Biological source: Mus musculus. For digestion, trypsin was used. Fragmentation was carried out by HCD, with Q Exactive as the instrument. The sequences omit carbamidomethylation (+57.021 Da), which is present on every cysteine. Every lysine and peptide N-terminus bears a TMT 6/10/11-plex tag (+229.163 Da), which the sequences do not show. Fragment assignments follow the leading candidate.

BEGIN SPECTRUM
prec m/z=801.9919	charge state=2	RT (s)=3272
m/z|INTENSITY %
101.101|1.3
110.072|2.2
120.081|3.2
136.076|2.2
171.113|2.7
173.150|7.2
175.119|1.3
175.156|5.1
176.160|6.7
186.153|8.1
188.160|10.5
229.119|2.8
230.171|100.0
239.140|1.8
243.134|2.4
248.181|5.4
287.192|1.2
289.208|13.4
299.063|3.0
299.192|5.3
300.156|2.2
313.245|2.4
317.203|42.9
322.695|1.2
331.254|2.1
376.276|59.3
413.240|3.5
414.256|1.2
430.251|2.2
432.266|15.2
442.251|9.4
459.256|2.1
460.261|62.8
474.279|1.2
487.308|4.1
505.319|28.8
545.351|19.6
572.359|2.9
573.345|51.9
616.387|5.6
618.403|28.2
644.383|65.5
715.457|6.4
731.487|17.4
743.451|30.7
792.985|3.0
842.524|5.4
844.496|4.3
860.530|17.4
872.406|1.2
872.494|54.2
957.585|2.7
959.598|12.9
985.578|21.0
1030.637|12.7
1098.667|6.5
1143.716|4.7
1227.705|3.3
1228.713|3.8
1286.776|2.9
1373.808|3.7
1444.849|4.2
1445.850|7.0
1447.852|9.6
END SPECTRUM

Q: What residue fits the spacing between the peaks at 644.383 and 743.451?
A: The spacing comes out at 99.068. That corresponds to valine (V), residue mass 99.068.

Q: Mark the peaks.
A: 376.276 -> y1, 505.319 -> y2, 618.403 -> y3, 731.487 -> y4, 860.530 -> y5, 959.598 -> y6, 1030.637 -> y7, 1143.716 -> y8, 572.359 -> y8^2, 1286.776 -> y9, 317.203 -> b1, 460.261 -> b2, 573.345 -> b3, 644.383 -> b4, 743.451 -> b5, 872.494 -> b6, 985.578 -> b7, 1098.667 -> b8, 1227.705 -> b9, 487.308 -> y2-18, 842.524 -> y5-18, 442.251 -> b2-18, 289.208 -> a1, 432.266 -> a2, 545.351 -> a3, 616.387 -> a4, 715.457 -> a5, 844.496 -> a6, 957.585 -> a7, 792.985 -> precursor-18^2, 171.113 -> internal AV, 229.119 -> internal VE, 243.134 -> internal EI, 300.156 -> internal AVE, 413.240 -> internal LAVE, 230.171 -> tag ion, 1228.713 -> b9 isotope

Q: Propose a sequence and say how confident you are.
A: SE[Methyl]LAVEILEK - 0.90

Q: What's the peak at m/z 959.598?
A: m/z 959.598 represents y6, namely the last 6 residues (VEILEK), charge 1+.

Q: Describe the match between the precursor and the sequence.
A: +2.9 ppm, based on a calculated m/z of 801.9896.

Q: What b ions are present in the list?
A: b1, b2, b3, b4, b5, b6, b7, b8 and b9.